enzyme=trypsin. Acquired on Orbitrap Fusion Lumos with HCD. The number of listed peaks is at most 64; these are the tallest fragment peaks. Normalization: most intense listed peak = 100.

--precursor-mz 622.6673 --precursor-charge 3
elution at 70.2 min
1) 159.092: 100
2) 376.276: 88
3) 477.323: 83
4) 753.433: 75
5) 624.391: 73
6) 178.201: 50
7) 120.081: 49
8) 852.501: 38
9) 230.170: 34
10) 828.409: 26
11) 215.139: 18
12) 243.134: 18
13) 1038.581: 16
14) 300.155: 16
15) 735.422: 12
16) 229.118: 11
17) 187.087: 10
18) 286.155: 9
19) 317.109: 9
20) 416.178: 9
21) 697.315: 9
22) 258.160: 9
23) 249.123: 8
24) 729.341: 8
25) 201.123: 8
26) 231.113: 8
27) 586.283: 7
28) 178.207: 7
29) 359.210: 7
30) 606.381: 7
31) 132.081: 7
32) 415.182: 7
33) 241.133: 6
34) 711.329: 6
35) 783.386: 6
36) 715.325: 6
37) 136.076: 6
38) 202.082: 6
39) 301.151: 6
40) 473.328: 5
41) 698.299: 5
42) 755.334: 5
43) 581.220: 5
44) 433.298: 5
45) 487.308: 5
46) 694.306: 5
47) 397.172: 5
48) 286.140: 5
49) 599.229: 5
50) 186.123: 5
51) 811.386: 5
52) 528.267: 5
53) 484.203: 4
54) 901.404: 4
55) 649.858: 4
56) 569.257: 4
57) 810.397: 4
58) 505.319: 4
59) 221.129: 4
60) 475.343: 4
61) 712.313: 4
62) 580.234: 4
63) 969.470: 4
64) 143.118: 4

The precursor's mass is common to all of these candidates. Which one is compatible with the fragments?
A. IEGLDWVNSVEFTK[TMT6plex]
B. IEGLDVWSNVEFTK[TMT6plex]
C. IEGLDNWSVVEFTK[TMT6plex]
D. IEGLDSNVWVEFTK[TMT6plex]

The peptide is IEGLDSNVWVEFTK[TMT6plex] (D).

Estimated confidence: 98%
Fragment matches:
159.092  immonium W
376.276  y1+
477.323  y2+
753.433  y4+
624.391  y3+
120.081  immonium F
852.501  y5+
230.170  whole tag
828.409  b8+
215.139  a2+
243.134  b2+
1038.581  y6+
300.155  b3+
735.422  y4-H2O+
229.118  int. LD
286.155  int. VW
317.109  int. DSN
416.178  int. DSNV
258.160  int. VW-CO
249.123  int. FT
729.341  b7+
201.123  int. LD-CO
231.113  int. FT-H2O
606.381  y3-H2O+
415.182  int. EGLD
711.329  b7-H2O+
202.082  int. SN
301.151  int. SNV
286.140  int. GLD
811.386  b8-NH3+
528.267  b5+
810.397  b8-H2O+
221.129  int. FT-CO
712.313  b7-NH3+